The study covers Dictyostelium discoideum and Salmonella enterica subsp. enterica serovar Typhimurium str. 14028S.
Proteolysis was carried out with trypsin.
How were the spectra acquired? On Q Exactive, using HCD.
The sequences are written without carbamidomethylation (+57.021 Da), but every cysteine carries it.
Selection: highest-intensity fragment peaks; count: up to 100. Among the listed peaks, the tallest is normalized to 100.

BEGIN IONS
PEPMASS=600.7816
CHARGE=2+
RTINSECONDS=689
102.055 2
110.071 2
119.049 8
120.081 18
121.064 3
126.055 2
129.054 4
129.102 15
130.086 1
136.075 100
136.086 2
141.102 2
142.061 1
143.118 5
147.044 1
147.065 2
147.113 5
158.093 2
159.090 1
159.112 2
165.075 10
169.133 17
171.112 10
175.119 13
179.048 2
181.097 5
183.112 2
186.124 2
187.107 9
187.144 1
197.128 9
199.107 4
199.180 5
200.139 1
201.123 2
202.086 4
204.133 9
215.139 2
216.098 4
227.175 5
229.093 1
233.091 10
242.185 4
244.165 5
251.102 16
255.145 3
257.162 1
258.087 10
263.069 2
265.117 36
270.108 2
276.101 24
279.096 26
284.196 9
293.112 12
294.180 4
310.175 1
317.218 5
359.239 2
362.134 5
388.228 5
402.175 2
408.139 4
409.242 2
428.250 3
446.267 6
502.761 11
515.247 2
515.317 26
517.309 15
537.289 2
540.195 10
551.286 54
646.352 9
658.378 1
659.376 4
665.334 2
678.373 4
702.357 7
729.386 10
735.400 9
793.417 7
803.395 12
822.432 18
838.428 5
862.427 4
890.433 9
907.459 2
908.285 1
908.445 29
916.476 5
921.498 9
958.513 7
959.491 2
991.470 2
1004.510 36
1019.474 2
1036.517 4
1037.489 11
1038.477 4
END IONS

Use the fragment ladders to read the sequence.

The precursor appears at m/z 600.7816 with charge 2+; its neutral mass is 1199.549 Da.

y series read C-terminus first; origin at water plus a proton (19.018):
y1 175.119: +156.101 = R
y3 359.239: +184.120 = a gap (could be A + L/I, in either order)
y4 446.267: +87.028 = S
y5 517.309: +71.042 = A
y6 646.352: +129.043 = E
y7 793.417: +147.065 = F
y8 908.445: +115.028 = maybe D
y9 1037.489: +129.044 = E
Step from the final y ion to the whole peptide (MH+): 163.07 = Y

Start at 1.007 (a proton) and follow the b series from the N-terminus:
b2 293.112: +292.105 = a gap (could be E + Y, in either order)
b3 408.139: +115.027 = maybe D

Sequence with mass gaps: YE(115.027 Da)FEAS(184.120 Da)R.

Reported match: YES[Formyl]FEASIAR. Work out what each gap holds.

S[Formyl] weighs 115.027, for the gap of 115.027.
IA weighs 184.121, for the gap of 184.120.
Its calculated mass is 1199.546 Da, and the precursor gives 1199.549.

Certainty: 0.90
Fragment ions:
* 175.119 = y1
* 359.239 = y3
* 446.267 = y4
* 517.309 = y5
* 646.352 = y6
* 793.417 = y7
* 908.445 = y8
* 1037.489 = y9
* 293.112 = b2
* 408.139 = b3
* 158.093 = y1-NH3
* 890.433 = y8-H2O
* 1019.474 = y9-H2O
* 265.117 = a2
* 102.055 = immonium E
* 120.081 = immonium F
* 136.075 = immonium Y